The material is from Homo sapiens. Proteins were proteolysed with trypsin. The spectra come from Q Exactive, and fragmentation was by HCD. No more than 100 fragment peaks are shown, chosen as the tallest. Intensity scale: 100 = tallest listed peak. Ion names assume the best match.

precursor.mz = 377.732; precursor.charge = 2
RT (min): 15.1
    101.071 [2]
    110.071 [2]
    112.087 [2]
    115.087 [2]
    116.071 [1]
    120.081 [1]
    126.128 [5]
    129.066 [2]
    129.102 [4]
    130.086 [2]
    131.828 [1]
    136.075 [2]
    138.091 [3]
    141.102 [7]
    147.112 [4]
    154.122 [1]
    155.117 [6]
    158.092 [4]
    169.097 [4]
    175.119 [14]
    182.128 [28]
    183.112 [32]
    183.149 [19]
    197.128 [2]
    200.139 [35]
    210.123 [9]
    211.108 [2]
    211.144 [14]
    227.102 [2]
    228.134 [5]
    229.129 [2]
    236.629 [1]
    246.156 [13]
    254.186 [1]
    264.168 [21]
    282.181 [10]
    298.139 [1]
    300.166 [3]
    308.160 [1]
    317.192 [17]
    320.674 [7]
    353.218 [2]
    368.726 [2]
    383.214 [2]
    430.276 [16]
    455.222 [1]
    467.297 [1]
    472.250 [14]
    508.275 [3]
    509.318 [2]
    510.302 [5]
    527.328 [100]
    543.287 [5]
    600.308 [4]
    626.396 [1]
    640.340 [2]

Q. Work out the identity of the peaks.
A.
- 101.071: a1
- 112.087: imm(R-NH3)
- 158.092: y1-NH3
- 175.119: y1
- 183.149: internal-PL-CO
- 197.128: internal-VP
- 200.139: a2
- 210.123: b2-H2O
- 211.108: b2-NH3
- 211.144: internal-PL
- 228.134: b2
- 229.129: y2-NH3
- 246.156: y2
- 264.168: y5^2
- 282.181: internal-PLA
- 300.166: y3-NH3
- 308.160: b3-NH3
- 317.192: y3
- 353.218: internal-PLAA
- 368.726: precursor-H2O^2
- 430.276: y4
- 510.302: y5-NH3
- 527.328: y5
- 626.396: y6

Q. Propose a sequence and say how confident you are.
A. QVPLAAR
Assignment confidence: almost certain, 99%
Other contenders: none